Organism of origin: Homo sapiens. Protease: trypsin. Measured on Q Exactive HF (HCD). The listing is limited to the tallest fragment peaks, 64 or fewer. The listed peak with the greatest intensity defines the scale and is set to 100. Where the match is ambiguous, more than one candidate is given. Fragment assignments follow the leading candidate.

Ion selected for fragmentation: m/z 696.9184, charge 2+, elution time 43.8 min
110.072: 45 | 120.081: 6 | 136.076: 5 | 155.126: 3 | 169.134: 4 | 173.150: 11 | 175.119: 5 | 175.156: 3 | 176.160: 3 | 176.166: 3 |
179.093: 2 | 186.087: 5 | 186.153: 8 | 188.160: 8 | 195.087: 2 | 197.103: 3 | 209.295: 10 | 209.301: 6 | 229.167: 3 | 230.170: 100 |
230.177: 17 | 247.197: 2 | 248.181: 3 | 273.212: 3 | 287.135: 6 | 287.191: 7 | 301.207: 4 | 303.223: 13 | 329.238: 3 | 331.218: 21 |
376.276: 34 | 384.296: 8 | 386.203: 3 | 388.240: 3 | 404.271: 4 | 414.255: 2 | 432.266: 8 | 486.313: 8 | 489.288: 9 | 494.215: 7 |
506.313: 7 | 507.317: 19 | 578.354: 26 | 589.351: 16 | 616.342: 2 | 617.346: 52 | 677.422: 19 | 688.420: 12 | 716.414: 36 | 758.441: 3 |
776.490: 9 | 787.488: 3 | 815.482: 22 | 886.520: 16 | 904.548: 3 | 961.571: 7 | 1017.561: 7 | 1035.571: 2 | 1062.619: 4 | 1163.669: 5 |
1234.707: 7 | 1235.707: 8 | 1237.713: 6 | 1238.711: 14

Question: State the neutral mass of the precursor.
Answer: The m/z less the proton mass (1.00728), all multiplied by 2, is 1391.822 Da.

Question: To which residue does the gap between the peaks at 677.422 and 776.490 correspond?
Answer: The residue matching the gap of 99.068 is valine (V), residue mass 99.068.

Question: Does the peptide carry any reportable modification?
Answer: Yes. The peptide carries the following: a TMT 6/10/11-plex tag on the N-terminus and a TMT 6/10/11-plex tag on K9.

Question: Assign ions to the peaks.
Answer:
230.170 → tag ion
617.346 → b4
716.414 → b5
376.276 → y1
578.354 → y3
815.482 → b6
331.218 → b1
677.422 → y4
507.317 → y2
589.351 → a4
886.520 → b7
303.223 → a1
688.420 → a5
489.288 → b3
776.490 → y5
432.266 → b2
961.571 → y7
1017.561 → b8
287.135 → int. TGQ
186.087 → int. GQ
1062.619 → y8
404.271 → a2
787.488 → a6
904.548 → y6
386.203 → int. TGQV
414.255 → b2-H2O

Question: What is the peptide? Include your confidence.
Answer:
1. [+229.1629]-TTGQVVAMK[+229.1629], 0.99